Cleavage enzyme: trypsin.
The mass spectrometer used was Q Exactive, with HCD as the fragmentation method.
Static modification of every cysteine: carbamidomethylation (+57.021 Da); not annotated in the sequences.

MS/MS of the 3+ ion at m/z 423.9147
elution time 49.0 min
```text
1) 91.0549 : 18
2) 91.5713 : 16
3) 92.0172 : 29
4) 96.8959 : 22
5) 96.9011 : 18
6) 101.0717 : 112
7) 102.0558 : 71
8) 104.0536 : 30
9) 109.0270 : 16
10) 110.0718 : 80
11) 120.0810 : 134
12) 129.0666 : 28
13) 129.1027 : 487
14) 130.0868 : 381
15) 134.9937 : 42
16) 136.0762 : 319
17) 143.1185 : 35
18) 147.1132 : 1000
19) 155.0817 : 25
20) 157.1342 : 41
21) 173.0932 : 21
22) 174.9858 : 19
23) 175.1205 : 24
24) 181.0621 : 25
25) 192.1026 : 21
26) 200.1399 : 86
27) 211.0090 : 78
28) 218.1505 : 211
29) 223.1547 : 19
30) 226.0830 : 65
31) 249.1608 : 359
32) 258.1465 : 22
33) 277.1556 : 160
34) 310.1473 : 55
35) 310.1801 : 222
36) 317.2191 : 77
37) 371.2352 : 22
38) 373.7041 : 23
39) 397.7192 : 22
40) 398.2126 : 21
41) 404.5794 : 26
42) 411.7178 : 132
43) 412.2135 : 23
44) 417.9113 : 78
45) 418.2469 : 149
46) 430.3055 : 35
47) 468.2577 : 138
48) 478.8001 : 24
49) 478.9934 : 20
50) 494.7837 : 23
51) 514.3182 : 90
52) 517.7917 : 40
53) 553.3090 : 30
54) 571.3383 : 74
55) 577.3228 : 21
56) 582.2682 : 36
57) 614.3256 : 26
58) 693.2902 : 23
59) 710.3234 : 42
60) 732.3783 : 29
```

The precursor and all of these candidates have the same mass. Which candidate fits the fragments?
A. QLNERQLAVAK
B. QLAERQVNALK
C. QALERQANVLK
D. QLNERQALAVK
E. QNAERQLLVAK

Option E, QNAERQLLVAK.

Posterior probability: 99%
Peak assignments: 101.0717 is a1, 102.0558 is imm. E, 129.1027 is y1-H2O, 130.0868 is y1-NH3, 147.1132 is y1, 200.1399 is y2-H2O, 218.1505 is y2, 226.0830 is b2-NH3, 317.2191 is y3, 411.7178 is b7-H2O(2+), 417.9113 is precursor-H2O(3+), 430.3055 is y4, 468.2577 is b8-H2O(2+), 478.8001 is y8(2+), 514.3182 is y9(2+), 517.7917 is b9-H2O(2+), 553.3090 is b10-H2O(2+), 571.3383 is y10(2+), 582.2682 is b5-NH3, 710.3234 is b6-NH3